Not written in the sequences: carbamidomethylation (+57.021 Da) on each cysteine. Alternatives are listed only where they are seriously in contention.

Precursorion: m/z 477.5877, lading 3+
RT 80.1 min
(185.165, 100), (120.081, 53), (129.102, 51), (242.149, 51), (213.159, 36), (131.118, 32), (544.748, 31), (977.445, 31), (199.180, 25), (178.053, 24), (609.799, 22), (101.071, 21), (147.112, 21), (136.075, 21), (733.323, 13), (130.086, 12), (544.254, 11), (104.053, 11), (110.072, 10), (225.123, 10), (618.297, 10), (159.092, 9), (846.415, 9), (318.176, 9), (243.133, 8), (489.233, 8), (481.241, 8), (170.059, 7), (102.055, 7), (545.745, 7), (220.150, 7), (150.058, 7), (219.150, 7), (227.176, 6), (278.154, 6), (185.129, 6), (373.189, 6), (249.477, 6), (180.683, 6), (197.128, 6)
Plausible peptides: {"VLLQMLDHYGNK": 0.99}
Modifications: none | Precursor mass error: +1.7 ppm | Intensity explained: 72% | Cleavages seen: 8 of 11 | Protein match: FAD-binding PCMH-type domain-containing protein (NEMVEDRAFT_v1g192610, A7SR70) | Species: Nematostella vectensis | Precursor neutral mass: 1429.741 Da
Marked peaks:
147.112 → y1
318.176 → y3
481.241 → y4
618.297 → y5
733.323 → y6
846.415 → y7
977.445 → y8
489.233 → y8++
609.799 → y10++
213.159 → b2
129.102 → y1-H2O
130.086 → y1-NH3
544.254 → y9-H2O++
544.748 → y9-NH3++
185.165 → a2
199.180 → int. LL-CO
227.176 → int. LL
242.149 → int. LQ
373.189 → int. LQM
101.071 → imm Q
104.053 → imm M
110.072 → imm H
136.075 → imm Y

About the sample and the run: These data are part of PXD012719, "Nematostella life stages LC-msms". Sample organism: Nematostella vectensis. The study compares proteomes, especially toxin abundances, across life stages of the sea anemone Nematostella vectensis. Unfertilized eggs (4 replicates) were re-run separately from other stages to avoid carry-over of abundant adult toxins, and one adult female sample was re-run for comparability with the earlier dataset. Eggs dejellied with cysteine; lysis in 8 M urea/ammonium bicarbonate, DTT/iodoacetamide, trypsin digestion, C18 StageTip desalting; nanoUHPLC 180-min gradient on 50 cm PepMap C18, Q Exactive Plus, data-dependent top-15 HCD. Digestion was done with trypsin. Dissociation method: HCD.